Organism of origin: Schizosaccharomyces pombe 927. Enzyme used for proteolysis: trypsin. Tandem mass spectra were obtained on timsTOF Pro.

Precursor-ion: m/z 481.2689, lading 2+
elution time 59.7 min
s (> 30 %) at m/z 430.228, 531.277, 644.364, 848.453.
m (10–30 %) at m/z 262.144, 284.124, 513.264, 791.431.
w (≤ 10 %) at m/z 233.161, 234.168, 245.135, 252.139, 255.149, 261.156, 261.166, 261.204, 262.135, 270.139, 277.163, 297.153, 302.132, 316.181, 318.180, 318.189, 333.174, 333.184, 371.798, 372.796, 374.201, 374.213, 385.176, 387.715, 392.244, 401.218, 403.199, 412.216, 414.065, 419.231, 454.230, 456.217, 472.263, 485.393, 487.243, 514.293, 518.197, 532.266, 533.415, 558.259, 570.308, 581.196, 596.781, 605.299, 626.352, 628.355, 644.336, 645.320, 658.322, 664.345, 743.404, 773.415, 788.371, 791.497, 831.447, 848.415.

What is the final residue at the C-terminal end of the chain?
The residue is lysine (K).

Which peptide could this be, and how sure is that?
* IGFLTPADK, 99%

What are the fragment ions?
  262.144 y2
  333.174 y3
  430.228 y4
  531.277 y5
  644.364 y6
  791.431 y7
  848.453 y8
  318.180 b3
  412.216 y4-H2O
  513.264 y5-H2O
  626.352 y6-H2O
  773.415 y7-H2O
  514.293 b5-H2O
  472.263 precursor-H2O^2
  284.124 internal PAD
  419.231 internal GFLT